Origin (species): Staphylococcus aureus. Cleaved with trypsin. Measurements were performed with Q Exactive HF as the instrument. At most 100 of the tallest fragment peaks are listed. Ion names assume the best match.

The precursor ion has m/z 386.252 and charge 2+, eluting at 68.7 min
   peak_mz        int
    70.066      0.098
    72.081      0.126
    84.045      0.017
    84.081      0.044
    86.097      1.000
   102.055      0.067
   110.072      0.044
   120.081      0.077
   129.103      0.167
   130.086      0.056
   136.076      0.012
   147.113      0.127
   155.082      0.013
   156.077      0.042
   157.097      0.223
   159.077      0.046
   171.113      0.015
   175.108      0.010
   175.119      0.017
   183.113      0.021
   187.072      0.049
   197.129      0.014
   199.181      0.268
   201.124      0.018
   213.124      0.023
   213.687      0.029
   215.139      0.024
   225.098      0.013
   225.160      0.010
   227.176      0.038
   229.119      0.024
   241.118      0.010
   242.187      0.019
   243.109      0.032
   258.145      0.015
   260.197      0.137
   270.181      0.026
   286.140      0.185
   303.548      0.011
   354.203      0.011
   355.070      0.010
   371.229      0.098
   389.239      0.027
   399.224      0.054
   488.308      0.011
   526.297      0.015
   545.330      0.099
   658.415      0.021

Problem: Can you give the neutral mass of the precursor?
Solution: Result 770.489 Da; calc: (m/z − 1.00728) × 2.

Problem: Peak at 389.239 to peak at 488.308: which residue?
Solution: The interval measures 99.069 and matches valine (V), residue mass 99.068.

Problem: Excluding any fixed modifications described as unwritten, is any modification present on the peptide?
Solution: No, none to report.

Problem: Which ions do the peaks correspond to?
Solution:
- immonium V, 72.08
- immonium E-H2O, 84.05
- immonium K-NH3, 84.08
- immonium L/I, 86.10
- immonium E, 102.06
- y1-H2O+, 129.10
- y1-NH3+, 130.09
- y1+, 147.11
- internal GV, 157.10
- internal LG, 171.11
- a2+, 199.18
- internal VE-CO, 201.12
- b2+, 227.18
- internal VE, 229.12
- y2-H2O+, 242.19
- y2+, 260.20
- internal LGV, 270.18
- internal GVE, 286.14
- y3-H2O+, 371.23
- y3+, 389.24
- internal LGVE, 399.22
- y4+, 488.31
- y5+, 545.33
- y6+, 658.42

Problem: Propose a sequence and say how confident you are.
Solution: LLGVEIK [99%]

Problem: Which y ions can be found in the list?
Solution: y1, y2, y3, y4, y5 and y6.

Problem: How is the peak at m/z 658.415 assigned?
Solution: The peak at m/z 658.415 is the ion y6+, which here means the last 6 residues (LGVEIK), charge 1+.

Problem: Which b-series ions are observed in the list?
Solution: b2.